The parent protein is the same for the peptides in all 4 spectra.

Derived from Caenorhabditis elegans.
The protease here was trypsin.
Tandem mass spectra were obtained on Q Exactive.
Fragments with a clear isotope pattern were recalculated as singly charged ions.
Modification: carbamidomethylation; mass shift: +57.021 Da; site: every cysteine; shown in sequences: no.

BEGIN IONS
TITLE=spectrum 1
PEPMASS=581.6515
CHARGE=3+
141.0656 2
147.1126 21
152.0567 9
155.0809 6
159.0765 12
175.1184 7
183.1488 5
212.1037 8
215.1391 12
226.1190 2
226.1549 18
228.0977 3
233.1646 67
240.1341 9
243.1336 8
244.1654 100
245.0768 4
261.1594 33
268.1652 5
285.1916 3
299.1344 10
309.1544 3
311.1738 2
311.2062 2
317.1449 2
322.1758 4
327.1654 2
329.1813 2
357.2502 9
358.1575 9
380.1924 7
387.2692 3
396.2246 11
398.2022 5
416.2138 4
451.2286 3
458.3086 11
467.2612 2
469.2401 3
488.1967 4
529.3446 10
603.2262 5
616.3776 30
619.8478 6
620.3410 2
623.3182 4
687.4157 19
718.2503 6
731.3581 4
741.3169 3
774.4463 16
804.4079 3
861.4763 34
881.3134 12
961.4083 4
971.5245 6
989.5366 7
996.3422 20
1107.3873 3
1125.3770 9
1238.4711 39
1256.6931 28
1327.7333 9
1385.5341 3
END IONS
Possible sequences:
- ASASVAPGLQSSASAAVIR (0.99)
Interpreted peaks: 175.12 [y1 +R]; 387.27 [y3 +VI]; 458.31 [y4 +A]; 529.34 [y5 +A]; 616.38 [y6 +S]; 687.42 [y7 +A]; 774.45 [y8 +S]; 861.48 [y9 +S]; 989.54 [y10 +Q]; 1256.69 [y13 +PGL]; 1327.73 [y14 +A]; 159.08 [b2 +AS]; 317.14 [b4 +AS]; 416.21 [b5 +V]; 971.52 [y10-H2O]; 619.85 [y13-H2O 2+]; 620.34 [y13-NH3 2+]; 141.07 [b2-H2O]; 212.10 [b3-H2O]; 299.13 [b4-H2O]; 398.20 [b5-H2O]; 469.24 [b6-H2O]; 623.32 [b8-H2O]; 226.12 [internal APG]; 268.17 [internal VAP]; 311.17 [internal LQS-H2O]; 329.18 [internal LQS]; 396.22 [internal PGLQ]

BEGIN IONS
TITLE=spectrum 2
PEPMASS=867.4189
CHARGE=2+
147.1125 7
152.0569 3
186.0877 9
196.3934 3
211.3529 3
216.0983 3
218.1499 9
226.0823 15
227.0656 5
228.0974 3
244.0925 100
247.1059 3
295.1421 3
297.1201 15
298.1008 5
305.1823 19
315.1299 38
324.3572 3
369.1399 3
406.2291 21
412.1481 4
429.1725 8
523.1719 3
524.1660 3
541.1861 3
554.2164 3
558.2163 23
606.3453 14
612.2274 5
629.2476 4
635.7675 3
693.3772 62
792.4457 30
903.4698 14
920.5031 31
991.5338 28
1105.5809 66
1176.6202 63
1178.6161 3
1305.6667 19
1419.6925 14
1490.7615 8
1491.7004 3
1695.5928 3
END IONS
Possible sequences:
- DQANEANAQVSSLTSAK (0.99)
Interpreted peaks: 147.11 [y1 +K]; 218.15 [y2 +A]; 305.18 [y3 +S]; 406.23 [y4 +T]; 606.35 [y6 +SL]; 693.38 [y7 +S]; 792.45 [y8 +V]; 920.50 [y9 +Q]; 991.53 [y10 +A]; 1105.58 [y11 +N]; 1176.62 [y12 +A]; 1305.67 [y13 +E]; 244.09 [b2 +DQ]; 315.13 [b3 +A]; 429.17 [b4 +N]; 558.22 [b5 +E]; 629.25 [b6 +A]; 903.47 [y9-NH3]; 226.08 [b2-H2O]; 227.07 [b2-NH3]; 297.12 [b3-H2O]; 298.10 [b3-NH3]; 412.15 [b4-NH3]; 541.19 [b5-NH3]; 612.23 [b6-NH3]; 216.10 [a2]; 186.09 [internal AN]

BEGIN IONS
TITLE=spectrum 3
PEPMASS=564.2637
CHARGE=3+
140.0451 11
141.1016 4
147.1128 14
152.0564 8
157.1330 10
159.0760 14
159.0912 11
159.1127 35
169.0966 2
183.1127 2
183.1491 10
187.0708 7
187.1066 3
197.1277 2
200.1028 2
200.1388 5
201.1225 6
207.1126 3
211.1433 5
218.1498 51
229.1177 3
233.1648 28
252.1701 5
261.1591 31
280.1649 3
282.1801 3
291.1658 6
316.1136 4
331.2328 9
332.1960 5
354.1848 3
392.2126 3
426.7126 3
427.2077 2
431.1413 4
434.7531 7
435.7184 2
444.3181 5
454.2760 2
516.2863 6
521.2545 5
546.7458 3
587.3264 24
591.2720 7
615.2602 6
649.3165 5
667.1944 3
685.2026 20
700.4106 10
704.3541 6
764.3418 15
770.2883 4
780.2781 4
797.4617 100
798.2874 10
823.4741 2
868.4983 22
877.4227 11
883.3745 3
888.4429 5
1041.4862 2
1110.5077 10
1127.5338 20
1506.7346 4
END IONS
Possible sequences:
- DAEDLAAQLDQETSGK (0.99)
Interpreted peaks: 147.11 [y1 +K]; 291.17 [y3 +SG]; 392.21 [y4 +T]; 521.25 [y5 +E]; 649.32 [y6 +Q]; 764.34 [y7 +D]; 877.42 [y8 +L]; 187.07 [b2 +DA]; 316.11 [b3 +E]; 431.14 [b4 +D]; 615.26 [b6 +LA]; 187.11 [y2-NH3]; 159.08 [a2]

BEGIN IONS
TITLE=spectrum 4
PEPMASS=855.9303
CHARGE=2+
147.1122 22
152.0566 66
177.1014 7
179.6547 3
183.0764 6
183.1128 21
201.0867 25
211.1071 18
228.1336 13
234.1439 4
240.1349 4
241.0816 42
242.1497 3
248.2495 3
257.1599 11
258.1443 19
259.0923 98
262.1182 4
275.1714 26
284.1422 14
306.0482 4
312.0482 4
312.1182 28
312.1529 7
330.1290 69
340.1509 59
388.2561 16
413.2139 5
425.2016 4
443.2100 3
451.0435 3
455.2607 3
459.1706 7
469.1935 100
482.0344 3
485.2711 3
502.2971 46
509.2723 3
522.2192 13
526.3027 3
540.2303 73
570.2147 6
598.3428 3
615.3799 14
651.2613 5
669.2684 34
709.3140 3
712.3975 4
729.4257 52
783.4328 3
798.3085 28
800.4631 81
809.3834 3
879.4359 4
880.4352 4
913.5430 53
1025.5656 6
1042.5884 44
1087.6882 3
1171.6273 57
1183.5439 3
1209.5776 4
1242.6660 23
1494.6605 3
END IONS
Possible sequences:
- [-17.0265]-QVEEAEELANLNLQK (0.99)
Interpreted peaks: 147.11 [y1 +K]; 275.17 [y2 +Q]; 388.26 [y3 +L]; 502.30 [y4 +N]; 615.38 [y5 +L]; 729.43 [y6 +N]; 800.46 [y7 +A]; 913.54 [y8 +L]; 1042.59 [y9 +E]; 1171.63 [y10 +E]; 1242.67 [y11 +A]; 211.11 [b2 +[-17.0265]-QV]; 340.15 [b3 +E]; 469.19 [b4 +E]; 540.23 [b5 +A]; 669.27 [b6 +E]; 798.31 [b7 +E]; 1209.58 [b11]; 257.16 [y2-H2O]; 258.14 [y2-NH3]; 485.27 [y4-NH3]; 712.40 [y6-NH3]; 783.43 [y7-NH3]; 1025.57 [y9-NH3]; 522.22 [b5-H2O]; 651.26 [b6-H2O]; 183.11 [a2]; 312.15 [a3]; 183.08 [internal EA-H2O]; 201.09 [internal EA]; 228.13 [internal NL]; 241.08 [internal EE-H2O]; 242.15 [internal LQ]; 259.09 [internal EE]; 312.12 [internal EEA-H2O]; 330.13 [internal EEA]; 413.21 [internal ANLN]; 443.21 [internal AEEL]; 455.26 [internal NLNL]; 459.17 [internal EEAE]

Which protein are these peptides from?
Myosin-4 (unc-54, P02566).